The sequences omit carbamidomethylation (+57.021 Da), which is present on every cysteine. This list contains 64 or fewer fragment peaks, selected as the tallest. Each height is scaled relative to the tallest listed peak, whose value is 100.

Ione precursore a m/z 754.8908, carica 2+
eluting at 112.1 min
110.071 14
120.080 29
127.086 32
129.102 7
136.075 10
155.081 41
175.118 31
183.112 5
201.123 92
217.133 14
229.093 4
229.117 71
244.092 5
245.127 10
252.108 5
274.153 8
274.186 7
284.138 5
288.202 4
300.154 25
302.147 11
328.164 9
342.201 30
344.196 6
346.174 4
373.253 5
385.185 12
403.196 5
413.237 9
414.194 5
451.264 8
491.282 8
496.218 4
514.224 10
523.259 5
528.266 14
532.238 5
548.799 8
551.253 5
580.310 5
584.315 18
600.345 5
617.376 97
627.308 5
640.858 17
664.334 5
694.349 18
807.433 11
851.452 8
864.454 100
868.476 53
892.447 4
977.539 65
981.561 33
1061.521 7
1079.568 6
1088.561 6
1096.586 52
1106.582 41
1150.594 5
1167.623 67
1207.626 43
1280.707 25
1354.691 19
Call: GPFTEIGINEYLR, 0.99
Mods: none; Molecular formula: C69H105N17O21; Calculated mass: 1507.7671 Da; Share of listed intensity explained: 46%; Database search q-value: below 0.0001; Neutral mass: 1507.767 Da; Residues the ladder does not order: G1-P2
Matched peaks: 120.080 Imm-F | 127.086 a_2 | 136.075 Imm-Y | 155.081 b_2 | 175.118 y_1 | 217.133 int(PF-CO) | 244.092 int(NE) | 245.127 int(PF) | 274.153 a_3 | 284.138 b_3-H2O | 288.202 y_2 | 300.154 int(EIG) | 302.147 b_3 | 328.164 int(PFT-H2O) | 346.174 int(PFT) | 385.185 b_4-H2O | 403.196 b_4 | 414.194 int(GINE) | 451.264 y_3 | 514.224 b_5-H2O | 532.238 b_5 | 580.310 y_4 | 627.308 b_6-H2O | 694.349 y_5 | 807.433 y_6 | 864.454 y_7 | 977.539 y_8 | 1088.561 y_9-H2O | 1106.582 y_9 | 1207.626 y_10 | 1354.691 y_11
Probable second peptide in the scan: DILADINHPFVVR, 2+, precursor 754.92. Ions: 229.117 b_2 | 274.186 y_2 | 342.201 b_3 | 373.253 y_3 | 413.237 b_4 | 528.266 b_5 | 617.376 y_5 | 868.476 y_7 | 892.447 b_8 | 981.561 y_8 | 1096.586 y_9 | 1167.623 y_10 | 1280.707 y_11

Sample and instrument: organism=Mytilus edulis. Digestion protease: trypsin. The mass spectrometer used for acquisition was Q Exactive.